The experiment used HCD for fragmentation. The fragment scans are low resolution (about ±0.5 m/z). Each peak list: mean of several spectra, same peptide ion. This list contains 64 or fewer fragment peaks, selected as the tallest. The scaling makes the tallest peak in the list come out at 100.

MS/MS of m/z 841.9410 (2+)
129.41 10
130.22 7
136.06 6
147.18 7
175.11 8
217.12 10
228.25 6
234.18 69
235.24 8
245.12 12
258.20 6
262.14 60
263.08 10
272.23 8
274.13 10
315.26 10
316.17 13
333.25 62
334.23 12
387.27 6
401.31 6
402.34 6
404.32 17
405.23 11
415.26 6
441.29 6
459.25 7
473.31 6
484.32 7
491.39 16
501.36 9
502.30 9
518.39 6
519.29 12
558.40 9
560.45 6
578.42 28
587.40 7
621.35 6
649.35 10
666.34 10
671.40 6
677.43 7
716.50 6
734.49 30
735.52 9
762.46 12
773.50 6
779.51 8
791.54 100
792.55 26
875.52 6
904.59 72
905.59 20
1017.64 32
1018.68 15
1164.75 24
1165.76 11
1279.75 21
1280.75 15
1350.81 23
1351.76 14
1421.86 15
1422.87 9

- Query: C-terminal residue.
  It is lysine (K).

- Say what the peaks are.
  y(1) +K = 147.18, y(5) = 491.39, y(6) +S = 578.42, y(7) +V = 677.43, y(8) +G = 734.49, y(9) +G = 791.54, y(10) +L = 904.59, y(11) +L = 1017.64, y(12) +F = 1164.75, y(14) +AD = 1350.81, y(15) +A = 1421.86, b(2) +NF = 262.14, b(5) +AAD = 519.29, b(6) +F = 666.34, b(7) +L = 779.51, y(2)-17 = 217.12, y(5)-18 = 473.31, y(6)-18 = 560.45, y(8)-18 = 716.50, y(9)-18 = 773.50, b(2)-17 = 245.12, b(3)-17 = 316.17, b(5)-18 = 501.36, b(5)-17 = 502.30, b(6)-17 = 649.35, b(7)-17 = 762.46, b(8)-17 = 875.52, y(2) or a(2) = 234.18, b(3)-18 or y(3)-18 = 315.26, y(3) or b(3) = 333.25, b(4) or y(4) = 404.32, y(13) or b(13) = 1279.75, y(8) M+1 = 735.52, y(9) M+1 = 792.55, y(10) M+1 = 905.59, y(11) M+1 = 1018.68, y(12) M+1 = 1165.76, y(14) M+1 = 1351.76, y(15) M+1 = 1422.87

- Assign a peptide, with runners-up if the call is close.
  * NFAADFLLGGVSSAVSK | 99%

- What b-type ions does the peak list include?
  b2, b5, b6 and b7.

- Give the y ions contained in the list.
  y1, y5, y6, y7, y8, y9, y10, y11, y12, y14 and y15.